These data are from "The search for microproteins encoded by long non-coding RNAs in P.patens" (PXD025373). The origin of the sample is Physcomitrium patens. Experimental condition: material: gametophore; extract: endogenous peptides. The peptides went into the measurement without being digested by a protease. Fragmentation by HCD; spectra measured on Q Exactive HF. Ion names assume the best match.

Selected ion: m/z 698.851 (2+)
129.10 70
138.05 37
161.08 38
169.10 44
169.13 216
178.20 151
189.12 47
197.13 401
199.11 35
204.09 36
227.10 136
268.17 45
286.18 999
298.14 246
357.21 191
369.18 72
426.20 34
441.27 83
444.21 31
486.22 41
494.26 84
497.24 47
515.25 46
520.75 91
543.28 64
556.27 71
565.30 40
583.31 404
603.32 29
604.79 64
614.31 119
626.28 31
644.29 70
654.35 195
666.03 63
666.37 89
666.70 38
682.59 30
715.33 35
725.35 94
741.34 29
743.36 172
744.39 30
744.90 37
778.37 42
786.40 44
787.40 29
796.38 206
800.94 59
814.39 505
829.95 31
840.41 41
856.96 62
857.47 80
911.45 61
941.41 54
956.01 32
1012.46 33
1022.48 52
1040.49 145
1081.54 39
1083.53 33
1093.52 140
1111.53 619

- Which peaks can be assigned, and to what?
  189.12 -> y2 +VA, 286.18 -> y3 +P, 357.21 -> y4 +A, 583.31 -> y6 +PE, 654.35 -> y7 +A, 444.21 -> b4, 515.25 -> b5 +A, 644.29 -> b6 +E, 743.36 -> b7 +V, 814.39 -> b8 +A, 911.45 -> b9 +P, 1040.49 -> b10 +E, 520.75 -> b10^2+, 1111.53 -> b11 +A, 556.27 -> b11^2+, 604.79 -> b12^2+ +P, 268.17 -> y3-H2O, 565.30 -> y6-H2O, 426.20 -> b4-H2O, 497.24 -> b5-H2O, 626.28 -> b6-H2O, 725.35 -> b7-H2O, 796.38 -> b8-H2O, 1022.48 -> b10-H2O, 1093.52 -> b11-H2O, 786.40 -> a8, 1083.53 -> a11, 169.10 -> internal AP, 169.13 -> internal PV-CO, 197.13 -> internal PV, 199.11 -> internal PE-CO, 227.10 -> internal PE, 298.14 -> internal APE, 369.18 -> internal APEA, 494.26 -> internal PEAPV

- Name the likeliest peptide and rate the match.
  EAKDAEVAPEAPVA 99%

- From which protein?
  Uncharacterized protein (LOC112274277, A0A2K1IR35), residues 2899 to 2912.

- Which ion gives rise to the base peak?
  The peak at m/z 286.18 comes from y3, that is, the last 3 residues (PVA), charge 1+.

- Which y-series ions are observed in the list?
  y2, y3, y4, y6 and y7.